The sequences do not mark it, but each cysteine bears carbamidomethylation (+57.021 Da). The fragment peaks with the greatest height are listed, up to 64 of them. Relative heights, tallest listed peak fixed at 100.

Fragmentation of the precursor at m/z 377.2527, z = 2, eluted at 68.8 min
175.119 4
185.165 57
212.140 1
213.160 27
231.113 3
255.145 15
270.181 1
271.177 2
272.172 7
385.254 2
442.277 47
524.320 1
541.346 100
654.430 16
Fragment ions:
- y1 +R, 175.119
- y2 +P, 272.172
- y3 +L, 385.254
- y4 +G, 442.277
- y5 +V, 541.346
- y5++, 271.177
- y6 +L, 654.430
- b2 +VL, 213.160
- y2-NH3, 255.145
- y5-NH3, 524.320
- a2, 185.165
- internal LVG, 270.181
Putative peptide: VLVGLPR (99%)
Modifications: none
Monoisotopic mass: 752.4909 Da
Precursor error: -0.0 ppm
Intensity explained: 98%
Observed mass: 752.491 Da
Residues the ladder does not order: none

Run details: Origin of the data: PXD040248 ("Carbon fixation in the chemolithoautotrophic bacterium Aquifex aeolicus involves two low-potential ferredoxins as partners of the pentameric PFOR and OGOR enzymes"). Sample origin: Aquifex aeolicus. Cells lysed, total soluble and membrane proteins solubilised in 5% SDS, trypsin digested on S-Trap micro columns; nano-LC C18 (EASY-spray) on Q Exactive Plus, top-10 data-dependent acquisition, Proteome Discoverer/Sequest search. The sample: strain: VF5; material: cells; medium: SME mineral medium with H2/CO2 and thiosulfate; time: late exponential phase; extract: soluble fraction. The proteins underwent trypsin digestion. Precursors were fragmented using HCD.